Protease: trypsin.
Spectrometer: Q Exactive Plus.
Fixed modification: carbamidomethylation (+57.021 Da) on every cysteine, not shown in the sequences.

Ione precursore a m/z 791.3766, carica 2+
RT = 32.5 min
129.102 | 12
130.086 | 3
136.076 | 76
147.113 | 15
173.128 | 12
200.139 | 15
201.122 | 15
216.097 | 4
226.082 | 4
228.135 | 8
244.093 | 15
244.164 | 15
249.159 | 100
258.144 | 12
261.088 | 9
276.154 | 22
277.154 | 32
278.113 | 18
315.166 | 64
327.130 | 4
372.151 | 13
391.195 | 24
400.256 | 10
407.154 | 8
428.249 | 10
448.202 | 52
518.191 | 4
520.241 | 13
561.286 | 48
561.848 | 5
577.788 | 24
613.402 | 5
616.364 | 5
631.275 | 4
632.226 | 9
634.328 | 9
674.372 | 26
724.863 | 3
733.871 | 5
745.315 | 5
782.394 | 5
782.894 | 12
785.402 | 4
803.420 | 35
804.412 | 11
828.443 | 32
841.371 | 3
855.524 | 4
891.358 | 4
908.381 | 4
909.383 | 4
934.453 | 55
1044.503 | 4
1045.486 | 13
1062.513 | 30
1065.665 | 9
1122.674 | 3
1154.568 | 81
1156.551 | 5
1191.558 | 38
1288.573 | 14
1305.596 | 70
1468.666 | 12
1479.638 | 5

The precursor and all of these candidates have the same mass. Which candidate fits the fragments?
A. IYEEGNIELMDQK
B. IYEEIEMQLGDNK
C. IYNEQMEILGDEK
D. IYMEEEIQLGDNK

Answer: C

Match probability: 0.99
Ion assignments: a2 (249.159); imm Y (136.076); y11 (1305.596); y8 (934.453); y4 (448.202); y5 (561.286); b10 (1191.558); y7 (803.420); b2 (277.154); y9 (1062.513); y6 (674.372); b3 (391.195); y2 (276.154); int YN (278.113); int NE (244.093); y1 (147.113); b11-H2O (1288.573); y9-NH3 (1045.486); int NEQ (372.151); b4 (520.241); y12 (1468.666); y1-H2O (129.102); y2-H2O (258.144); int ME (261.088); int YNE (407.154); b7 13C (909.383); int NE-H2O (226.082); b5-NH3 (631.275); int NE-CO (216.097); int EQME (518.191); y7-H2O (785.402); b7-NH3 (891.358); y9-H2O (1044.503); b7 (908.381); y1-NH3 (130.086)